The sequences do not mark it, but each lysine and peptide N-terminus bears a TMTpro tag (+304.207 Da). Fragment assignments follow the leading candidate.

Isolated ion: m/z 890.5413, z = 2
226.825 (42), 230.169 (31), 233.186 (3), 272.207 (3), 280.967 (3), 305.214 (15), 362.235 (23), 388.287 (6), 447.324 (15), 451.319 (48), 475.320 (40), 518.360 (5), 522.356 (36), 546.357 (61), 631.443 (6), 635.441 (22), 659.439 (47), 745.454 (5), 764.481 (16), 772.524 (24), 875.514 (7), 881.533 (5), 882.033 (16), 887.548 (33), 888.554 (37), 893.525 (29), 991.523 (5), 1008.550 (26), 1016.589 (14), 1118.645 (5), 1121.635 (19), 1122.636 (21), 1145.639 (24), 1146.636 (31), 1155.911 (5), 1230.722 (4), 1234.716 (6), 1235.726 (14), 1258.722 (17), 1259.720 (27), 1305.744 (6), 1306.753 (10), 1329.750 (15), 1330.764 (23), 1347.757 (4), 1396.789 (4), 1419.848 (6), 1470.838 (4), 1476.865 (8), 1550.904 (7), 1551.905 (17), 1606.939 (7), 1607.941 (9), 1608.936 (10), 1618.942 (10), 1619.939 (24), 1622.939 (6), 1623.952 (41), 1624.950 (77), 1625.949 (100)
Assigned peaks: y1 +K (451.319), y2 +A (522.356), y3 +L (635.441), y4 +E (764.481), y5 +E (893.525), y6 +D (1008.550), y7 +L (1121.635), y8 +L (1234.716), y9 +A (1305.744), b1 +G (362.235), b2 +L (475.320), b3 +A (546.357), b4 +L (659.439), b5 +L (772.524), b6 +D (887.548), b7 +E (1016.589), b8 +E (1145.639), b9 +L (1258.722), b10 +A (1329.750), y5-H2O (875.514), y6-NH3 (991.523), a2 (447.324), a3 (518.360), a4 (631.443), a9 (1230.722), precursor-H2O^2+ (881.533), whole tag (305.214), b6 M+1 (888.554), y7 M+1 (1122.636), b8 M+1 (1146.636), y9 M+1 (1306.753), b10 M+1 (1330.764)
Rank 1: GLALLDEELAK
Estimated confidence: almost certain
Modifications: only the fixed ones; Formula: C68[13C]14H140N14[15N]4O24; Calculated mass: 1779.0639 Da; Mass error: +2.3 ppm

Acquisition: Peptides were generated by digestion with trypsin. The peptides were measured on Orbitrap Fusion Lumos.